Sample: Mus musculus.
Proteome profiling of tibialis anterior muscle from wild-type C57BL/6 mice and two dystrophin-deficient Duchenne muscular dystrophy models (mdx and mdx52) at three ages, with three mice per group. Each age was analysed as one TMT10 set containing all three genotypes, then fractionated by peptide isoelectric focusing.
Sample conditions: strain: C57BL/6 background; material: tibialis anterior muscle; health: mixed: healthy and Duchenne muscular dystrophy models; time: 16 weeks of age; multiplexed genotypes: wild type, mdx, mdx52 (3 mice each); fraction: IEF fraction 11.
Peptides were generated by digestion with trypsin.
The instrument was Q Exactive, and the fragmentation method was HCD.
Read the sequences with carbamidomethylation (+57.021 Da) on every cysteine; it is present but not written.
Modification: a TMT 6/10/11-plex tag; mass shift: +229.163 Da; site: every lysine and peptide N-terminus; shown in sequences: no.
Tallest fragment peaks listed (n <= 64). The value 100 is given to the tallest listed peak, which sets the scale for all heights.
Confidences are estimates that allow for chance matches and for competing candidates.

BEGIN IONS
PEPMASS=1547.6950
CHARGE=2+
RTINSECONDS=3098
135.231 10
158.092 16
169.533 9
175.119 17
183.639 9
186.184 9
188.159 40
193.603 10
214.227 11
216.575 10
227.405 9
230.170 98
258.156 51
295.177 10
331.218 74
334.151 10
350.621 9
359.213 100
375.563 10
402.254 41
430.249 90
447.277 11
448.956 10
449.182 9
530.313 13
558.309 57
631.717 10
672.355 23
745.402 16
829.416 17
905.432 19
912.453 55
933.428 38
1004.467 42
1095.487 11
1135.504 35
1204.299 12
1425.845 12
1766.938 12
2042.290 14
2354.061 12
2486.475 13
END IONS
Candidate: EAQNTCAMLTTFNEVDM[+15.9949]SNIQEM[+15.9949]R
Confidence: 0.85
Theoretical neutral mass: 3093.3714 Da | Bond coverage: 8 of 23 | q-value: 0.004 | Source protein: Dihydrolipoyllysine-residue succinyltransferase component of 2-oxoglutarate dehydrogenase complex, mitochondrial (Dlst, Q9D2G2) | Residues: 241-264 | Protein's organism: Mus musculus | Measured neutral mass: 3093.375 Da
Peak assignments: y1-NH3 158.092, y1 175.119, cleaved tag 230.170, y2-CH4SO 258.156, a1 331.218, b1 359.213, a2 402.254, b2 430.249, a3 530.313, b3 558.309, b4 672.355, y7-CH4SO 829.416, a6 905.432, b6 933.428, b7 1004.467, b8 1135.504